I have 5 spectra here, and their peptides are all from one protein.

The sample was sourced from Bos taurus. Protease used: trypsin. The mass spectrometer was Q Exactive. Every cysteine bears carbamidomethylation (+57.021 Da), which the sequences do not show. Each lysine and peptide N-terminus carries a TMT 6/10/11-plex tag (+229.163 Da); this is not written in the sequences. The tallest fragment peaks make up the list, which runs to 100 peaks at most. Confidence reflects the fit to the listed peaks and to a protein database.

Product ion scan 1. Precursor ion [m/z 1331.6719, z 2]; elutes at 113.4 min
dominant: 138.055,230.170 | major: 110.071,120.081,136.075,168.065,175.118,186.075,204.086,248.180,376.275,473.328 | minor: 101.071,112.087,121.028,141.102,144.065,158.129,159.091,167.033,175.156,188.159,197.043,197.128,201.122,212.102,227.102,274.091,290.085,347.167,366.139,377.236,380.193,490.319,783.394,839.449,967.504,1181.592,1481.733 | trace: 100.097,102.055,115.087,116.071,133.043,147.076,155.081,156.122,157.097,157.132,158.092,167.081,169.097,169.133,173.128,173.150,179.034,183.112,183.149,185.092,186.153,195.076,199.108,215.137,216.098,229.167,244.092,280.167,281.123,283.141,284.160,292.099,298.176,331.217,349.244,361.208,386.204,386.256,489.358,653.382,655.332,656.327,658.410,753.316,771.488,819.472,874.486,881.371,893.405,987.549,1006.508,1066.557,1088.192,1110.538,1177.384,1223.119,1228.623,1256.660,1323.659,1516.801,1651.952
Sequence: FLYGEQVDGTAFVIFGVQDGDR (confidence 99%)
Interpreted peaks: [(230.17, "cleaved tag"), (175.12, "y1"), (120.08, "F immonium"), (136.08, "Y immonium"), (347.17, "y3"), (377.24, "b1"), (1481.73, "y14"), (490.32, "b2"), (101.07, "Q immonium"), (967.50, "b6"), (1181.59, "b8"), (112.09, "R-NH3 immonium"), (839.45, "b5"), (158.09, "y1-NH3"), (102.06, "E immonium"), (653.38, "b3"), (1323.66, "y12"), (349.24, "a1"), (1066.56, "b7"), (893.41, "y8")]

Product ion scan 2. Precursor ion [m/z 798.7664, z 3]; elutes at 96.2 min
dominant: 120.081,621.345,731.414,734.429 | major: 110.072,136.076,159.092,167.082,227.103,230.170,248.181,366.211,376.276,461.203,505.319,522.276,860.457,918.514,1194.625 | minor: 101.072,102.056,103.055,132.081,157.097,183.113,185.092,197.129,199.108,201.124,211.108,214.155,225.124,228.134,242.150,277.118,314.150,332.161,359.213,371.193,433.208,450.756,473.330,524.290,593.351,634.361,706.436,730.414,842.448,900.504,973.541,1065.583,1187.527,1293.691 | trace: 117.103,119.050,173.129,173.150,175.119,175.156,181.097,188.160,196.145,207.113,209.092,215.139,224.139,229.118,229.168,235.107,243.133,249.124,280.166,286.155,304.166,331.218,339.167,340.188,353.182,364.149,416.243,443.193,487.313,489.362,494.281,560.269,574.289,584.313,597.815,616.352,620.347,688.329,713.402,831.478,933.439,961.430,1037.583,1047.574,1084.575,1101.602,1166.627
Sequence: EYVLPSFEVQLEPEEK (confidence 99%)
Interpreted peaks: [(731.41, "y4"), (734.43, "b4"), (120.08, "F immonium"), (621.35, "b3"), (230.17, "cleaved tag"), (376.28, "y1"), (461.20, "internal PSFE"), (136.08, "Y immonium"), (505.32, "y2"), (522.28, "b2"), (1194.63, "b8"), (860.46, "y5"), (366.21, "y4++"), (167.08, "internal PS-H2O"), (918.51, "b6"), (227.10, "internal EP"), (900.50, "b6-H2O"), (277.12, "internal FE"), (228.13, "internal VQ"), (634.36, "y3"), (102.06, "E immonium"), (101.07, "Q immonium"), (359.21, "b1"), (199.11, "internal EP-CO"), (973.54, "y6"), (185.09, "internal PS"), (314.15, "internal PSF-H2O"), (842.45, "y5-H2O"), (593.35, "a3"), (1065.58, "b7"), (214.16, "internal QL-CO"), (211.11, "internal EV-H2O"), (201.12, "internal EV-CO"), (242.15, "internal QL"), (1293.69, "b9"), (332.16, "internal PSF"), (706.44, "a4"), (157.10, "internal PS-CO"), (225.12, "internal LE-H2O"), (371.19, "internal QLE"), (340.19, "internal LEP"), (616.35, "y3-H2O"), (688.33, "internal PSFEVQ"), (560.27, "internal PSFEV"), (1101.60, "y7"), (353.18, "internal QLE-H2O"), (243.13, "internal LE"), (209.09, "internal EP-H2O"), (1084.58, "y7-NH3"), (207.11, "internal SF-CO"), (487.31, "y2-H2O"), (249.12, "internal FE-CO"), (494.28, "a2"), (1047.57, "b7-H2O"), (331.22, "a1"), (1037.58, "a7"), (364.15, "internal SFE"), (235.11, "internal SF"), (1166.63, "a8"), (713.40, "y4-H2O"), (215.14, "internal LE-CO"), (831.48, "b5"), (229.12, "internal EV")]

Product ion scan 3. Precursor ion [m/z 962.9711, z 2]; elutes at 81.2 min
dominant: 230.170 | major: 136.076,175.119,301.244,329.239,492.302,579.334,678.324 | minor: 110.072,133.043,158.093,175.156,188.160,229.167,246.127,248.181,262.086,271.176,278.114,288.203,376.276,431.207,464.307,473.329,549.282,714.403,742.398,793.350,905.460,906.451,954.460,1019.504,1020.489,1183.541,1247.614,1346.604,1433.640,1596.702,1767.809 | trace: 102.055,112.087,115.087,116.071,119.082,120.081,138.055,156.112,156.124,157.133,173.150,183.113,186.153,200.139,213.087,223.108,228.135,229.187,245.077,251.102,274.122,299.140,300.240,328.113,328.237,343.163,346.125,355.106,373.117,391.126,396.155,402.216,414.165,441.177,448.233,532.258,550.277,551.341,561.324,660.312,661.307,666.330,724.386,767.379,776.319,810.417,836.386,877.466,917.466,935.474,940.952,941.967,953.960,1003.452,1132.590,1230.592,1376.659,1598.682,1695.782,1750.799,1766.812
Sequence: VYSYYNLDETCIR (confidence 99%)
Interpreted peaks: [(230.17, "cleaved tag"), (329.24, "b1"), (678.32, "y5"), (301.24, "a1"), (175.12, "y1"), (136.08, "Y immonium"), (492.30, "b2"), (579.33, "b3"), (742.40, "b4"), (549.28, "y4"), (1596.70, "y12"), (1019.50, "b6"), (1247.61, "b8"), (905.46, "b5"), (1433.64, "y11"), (246.13, "internal CI-CO"), (1183.54, "y9"), (133.04, "C(cam) immonium"), (158.09, "y1-NH3"), (714.40, "a4"), (288.20, "y2"), (431.21, "y3-NH3"), (954.46, "parent-NH3++"), (271.18, "y2-NH3"), (464.31, "a2"), (793.35, "y6"), (278.11, "internal YN"), (1346.60, "y10"), (262.09, "internal TC"), (953.96, "parent-H2O++"), (724.39, "b4-H2O"), (1132.59, "b7"), (448.23, "y3"), (112.09, "R-NH3 immonium"), (660.31, "y5-H2O"), (551.34, "a3"), (228.14, "internal NL"), (1376.66, "b9"), (245.08, "internal DE"), (274.12, "internal CI"), (396.16, "internal YSY-H2O"), (561.32, "b3-H2O"), (251.10, "internal YS"), (532.26, "y4-NH3"), (877.47, "a5"), (223.11, "internal YS-CO"), (373.12, "internal ETC-H2O"), (1003.45, "y8-NH3"), (776.32, "y6-NH3"), (414.17, "internal YSY"), (328.11, "internal DET-H2O"), (346.13, "internal DET"), (102.06, "E immonium"), (343.16, "internal NLD"), (200.14, "internal NL-CO"), (1230.59, "b8-NH3"), (441.18, "internal YYN"), (391.13, "internal ETC")]

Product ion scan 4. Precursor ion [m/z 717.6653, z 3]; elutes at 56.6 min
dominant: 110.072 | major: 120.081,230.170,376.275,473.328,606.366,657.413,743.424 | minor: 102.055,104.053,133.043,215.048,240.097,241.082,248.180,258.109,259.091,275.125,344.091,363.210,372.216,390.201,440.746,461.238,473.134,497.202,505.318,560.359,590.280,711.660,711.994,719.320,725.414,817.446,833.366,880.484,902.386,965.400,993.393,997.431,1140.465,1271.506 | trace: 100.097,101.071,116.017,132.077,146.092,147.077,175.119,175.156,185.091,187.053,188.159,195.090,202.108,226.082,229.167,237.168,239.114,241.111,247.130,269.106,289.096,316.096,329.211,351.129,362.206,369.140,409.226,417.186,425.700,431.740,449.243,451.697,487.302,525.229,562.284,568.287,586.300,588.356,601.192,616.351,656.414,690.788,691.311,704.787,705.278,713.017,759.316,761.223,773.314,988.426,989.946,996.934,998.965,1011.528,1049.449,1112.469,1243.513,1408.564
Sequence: CAEENCFMHHTEK (confidence 99%)
Interpreted peaks: [(110.07, "H immonium"), (606.37, "y3"), (230.17, "cleaved tag"), (120.08, "F immonium"), (743.42, "y4"), (376.28, "y1"), (505.32, "y2"), (993.39, "b6"), (372.22, "y4++"), (133.04, "C(cam) immonium"), (1140.47, "b7"), (1271.51, "b8"), (833.37, "b5"), (363.21, "y4-H2O++"), (590.28, "b3"), (719.32, "b4"), (102.06, "E immonium"), (711.99, "parent-NH3+++"), (241.08, "internal EE-H2O"), (440.75, "y5++"), (275.13, "internal HH"), (880.48, "y5"), (390.20, "b1"), (711.66, "parent-H2O+++"), (965.40, "a6"), (259.09, "internal EE"), (461.24, "b2"), (725.41, "y4-H2O"), (104.05, "M immonium"), (239.11, "internal HT"), (1112.47, "a7"), (431.74, "y5-H2O++"), (704.79, "b9++"), (362.21, "a1"), (588.36, "y3-H2O"), (247.13, "internal HH-CO"), (1243.51, "a8"), (241.11, "internal MH-CO"), (269.11, "internal MH"), (1011.53, "y6"), (1408.56, "b9"), (773.31, "b10++"), (562.28, "a3"), (487.30, "y2-H2O")]

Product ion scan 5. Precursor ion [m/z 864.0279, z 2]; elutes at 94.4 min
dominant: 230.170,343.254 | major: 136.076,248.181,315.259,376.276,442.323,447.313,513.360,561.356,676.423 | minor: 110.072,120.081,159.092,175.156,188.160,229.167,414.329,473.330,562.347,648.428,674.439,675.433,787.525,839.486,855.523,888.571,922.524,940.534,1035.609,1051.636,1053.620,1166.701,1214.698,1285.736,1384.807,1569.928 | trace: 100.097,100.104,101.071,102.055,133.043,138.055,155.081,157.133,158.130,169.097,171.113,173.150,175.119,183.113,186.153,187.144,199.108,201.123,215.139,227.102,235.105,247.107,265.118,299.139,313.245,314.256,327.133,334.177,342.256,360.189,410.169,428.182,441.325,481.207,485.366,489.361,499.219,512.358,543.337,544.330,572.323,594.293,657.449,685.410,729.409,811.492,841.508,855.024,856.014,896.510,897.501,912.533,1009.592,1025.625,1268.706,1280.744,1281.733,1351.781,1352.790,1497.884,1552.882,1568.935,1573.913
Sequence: LVAYYTLINAK (confidence 99%)
Interpreted peaks: [(230.17, "cleaved tag"), (343.25, "b1"), (442.32, "b2"), (513.36, "b3"), (376.28, "y1"), (315.26, "a1"), (447.31, "y2"), (676.42, "b4"), (561.36, "y3"), (136.08, "Y immonium"), (839.49, "b5"), (940.53, "b6"), (674.44, "y4"), (1051.64, "y7"), (1053.62, "b7"), (888.57, "y6"), (1285.74, "y9"), (414.33, "a2"), (787.53, "y5"), (1035.61, "b7-H2O"), (648.43, "a4"), (1214.70, "y8"), (1166.70, "b8"), (1384.81, "y10"), (922.52, "b6-H2O"), (855.52, "parent-NH3++"), (485.37, "a3"), (811.49, "a5"), (1280.74, "b9"), (544.33, "y3-NH3"), (334.18, "internal VAY"), (215.14, "internal TL"), (187.14, "internal TL-CO"), (410.17, "internal YYT-H2O"), (855.02, "parent-H2O++"), (499.22, "internal AYYT"), (428.18, "internal YYT"), (1025.63, "a7"), (247.11, "internal YT-H2O"), (1352.79, "b10 isotope"), (299.14, "internal YY-CO"), (1351.78, "b10"), (265.12, "internal YT"), (327.13, "internal YY"), (1268.71, "y9-NH3"), (912.53, "a6"), (171.11, "internal VA")]

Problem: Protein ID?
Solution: Complement C3 (C3, Q2UVX4).